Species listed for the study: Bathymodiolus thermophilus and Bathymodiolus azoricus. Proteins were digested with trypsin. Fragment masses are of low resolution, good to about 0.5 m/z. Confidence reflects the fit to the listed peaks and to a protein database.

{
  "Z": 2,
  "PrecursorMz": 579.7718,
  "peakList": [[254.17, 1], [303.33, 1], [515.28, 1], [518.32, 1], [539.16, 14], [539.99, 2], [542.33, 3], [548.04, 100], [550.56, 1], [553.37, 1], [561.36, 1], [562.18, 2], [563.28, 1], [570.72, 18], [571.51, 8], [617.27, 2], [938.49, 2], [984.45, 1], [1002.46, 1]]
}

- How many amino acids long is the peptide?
  9 residues.

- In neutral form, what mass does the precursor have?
  1157.529 Da. Working: subtract the proton mass 1.00728 from the m/z, then multiply by 2.

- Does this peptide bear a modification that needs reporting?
  Yes. Present: oxidation on M3.

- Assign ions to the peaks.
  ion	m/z
y_4+	542.33
b_2+ +RP	254.17
b_5+ +M[Oxidation]SE	617.27
p-H2O++	570.72

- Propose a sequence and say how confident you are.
  RPM[Oxidation]SEYFGR (confidence 0.99)